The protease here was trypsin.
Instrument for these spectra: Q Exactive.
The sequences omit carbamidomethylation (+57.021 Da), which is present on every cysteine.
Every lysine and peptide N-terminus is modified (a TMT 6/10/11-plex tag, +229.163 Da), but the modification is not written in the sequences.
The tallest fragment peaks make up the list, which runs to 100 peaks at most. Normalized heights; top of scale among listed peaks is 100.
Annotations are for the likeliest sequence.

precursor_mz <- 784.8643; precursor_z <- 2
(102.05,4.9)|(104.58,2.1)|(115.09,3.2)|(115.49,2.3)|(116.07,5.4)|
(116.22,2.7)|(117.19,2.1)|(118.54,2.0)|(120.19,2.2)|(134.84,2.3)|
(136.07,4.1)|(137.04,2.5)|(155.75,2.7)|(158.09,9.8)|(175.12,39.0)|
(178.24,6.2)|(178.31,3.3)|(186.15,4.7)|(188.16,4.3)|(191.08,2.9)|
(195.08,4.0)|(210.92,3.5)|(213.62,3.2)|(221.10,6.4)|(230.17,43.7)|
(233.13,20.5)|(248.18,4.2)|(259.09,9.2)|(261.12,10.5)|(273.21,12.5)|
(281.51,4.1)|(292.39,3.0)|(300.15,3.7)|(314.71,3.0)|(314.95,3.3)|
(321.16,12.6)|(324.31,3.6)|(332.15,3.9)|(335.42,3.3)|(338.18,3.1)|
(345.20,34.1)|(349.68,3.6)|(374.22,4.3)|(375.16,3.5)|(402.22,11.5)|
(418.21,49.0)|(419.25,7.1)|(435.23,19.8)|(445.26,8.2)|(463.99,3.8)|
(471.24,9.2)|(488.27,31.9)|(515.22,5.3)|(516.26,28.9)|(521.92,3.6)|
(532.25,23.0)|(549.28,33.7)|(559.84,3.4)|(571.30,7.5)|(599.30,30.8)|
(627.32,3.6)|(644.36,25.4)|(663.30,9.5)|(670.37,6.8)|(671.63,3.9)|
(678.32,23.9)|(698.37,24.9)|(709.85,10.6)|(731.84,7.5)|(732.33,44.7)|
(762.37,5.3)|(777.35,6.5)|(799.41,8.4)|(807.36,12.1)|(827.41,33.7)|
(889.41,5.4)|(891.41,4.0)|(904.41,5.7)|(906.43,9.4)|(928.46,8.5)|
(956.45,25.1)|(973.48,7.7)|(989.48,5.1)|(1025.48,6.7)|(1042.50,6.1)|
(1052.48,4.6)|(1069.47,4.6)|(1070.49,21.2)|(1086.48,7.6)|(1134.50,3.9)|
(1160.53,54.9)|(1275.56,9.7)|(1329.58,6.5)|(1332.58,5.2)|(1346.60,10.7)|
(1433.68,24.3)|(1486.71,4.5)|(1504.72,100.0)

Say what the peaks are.
175.12 → y1 +R
338.18 → y2 +Y
435.23 → y3 +P
549.28 → y4 +N
678.32 → y5 +E
807.36 → y6 +E
906.43 → y7 +V
345.20 → b1 +D
402.22 → b2 +G
516.26 → b3 +N
663.30 → b4 +M[+15.9949]
762.37 → b5 +V
891.41 → b6 +E
1134.50 → b8 +EN
158.09 → y1-17
321.16 → y2-17
418.21 → y3-17
532.25 → y4-17
889.41 → y7-17
1160.53 → y10-64
599.30 → b4-64
698.37 → b5-64
827.41 → b6-64
956.45 → b7-64
1070.49 → b8-64
374.22 → a2
488.27 → a3
375.16 → NPY internal
102.05 → E immonium
136.07 → Y immonium
230.17 → intact tag

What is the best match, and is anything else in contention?
1. DGNM[+15.9949]VEENPYR - very strong

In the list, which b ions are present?
b1, b2, b3, b4, b5, b6 and b8.

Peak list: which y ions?
y1, y2, y3, y4, y5, y6 and y7.

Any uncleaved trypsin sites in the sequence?
Count: 0.

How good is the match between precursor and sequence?
The calculated m/z equals 784.8643; accordingly, the error equals +0.1 ppm.